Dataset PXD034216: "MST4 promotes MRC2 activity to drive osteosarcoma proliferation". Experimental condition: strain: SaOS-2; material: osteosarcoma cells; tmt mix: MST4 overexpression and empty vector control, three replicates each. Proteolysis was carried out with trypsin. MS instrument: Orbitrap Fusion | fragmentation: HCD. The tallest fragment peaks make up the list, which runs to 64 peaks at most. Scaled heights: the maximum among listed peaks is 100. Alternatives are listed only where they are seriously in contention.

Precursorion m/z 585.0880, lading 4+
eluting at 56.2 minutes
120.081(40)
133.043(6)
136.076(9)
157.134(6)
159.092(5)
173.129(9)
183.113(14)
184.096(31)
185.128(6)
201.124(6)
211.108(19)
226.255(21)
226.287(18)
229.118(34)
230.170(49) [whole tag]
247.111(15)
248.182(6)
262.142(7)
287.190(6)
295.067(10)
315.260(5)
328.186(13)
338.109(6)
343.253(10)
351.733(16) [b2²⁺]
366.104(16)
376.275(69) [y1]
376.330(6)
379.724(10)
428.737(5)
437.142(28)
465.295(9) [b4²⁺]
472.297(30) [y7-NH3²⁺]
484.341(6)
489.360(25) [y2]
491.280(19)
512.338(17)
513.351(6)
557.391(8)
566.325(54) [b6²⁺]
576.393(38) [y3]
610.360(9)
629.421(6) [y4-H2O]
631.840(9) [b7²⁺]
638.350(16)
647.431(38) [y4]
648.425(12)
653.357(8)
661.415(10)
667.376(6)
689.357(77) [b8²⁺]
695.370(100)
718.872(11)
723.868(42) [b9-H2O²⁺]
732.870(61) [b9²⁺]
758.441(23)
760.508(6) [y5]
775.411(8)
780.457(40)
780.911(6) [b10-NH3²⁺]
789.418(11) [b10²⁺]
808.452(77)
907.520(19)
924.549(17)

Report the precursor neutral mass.
M = (m/z − 1.00728) × 4 = 2336.323 Da.

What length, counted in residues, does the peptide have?
A total of 15 residues.

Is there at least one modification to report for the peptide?
Yes - a TMT 6/10/11-plex tag on the N-terminus, a TMT 6/10/11-plex tag on K1 and a TMT 6/10/11-plex tag on K15.

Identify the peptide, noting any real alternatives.
[+229.1629]-K[+229.1629]DLNSDMDSILASLK[+229.1629]
Certainty: confident

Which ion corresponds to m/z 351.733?
The m/z 351.733 peak is b2²⁺, meaning the first 2 residues (KD), charge 2+.

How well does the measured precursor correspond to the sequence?
Error 0.0 ppm vs. calculated m/z 585.0880.

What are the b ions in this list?
b2, b4, b6, b7, b8, b9 and b10.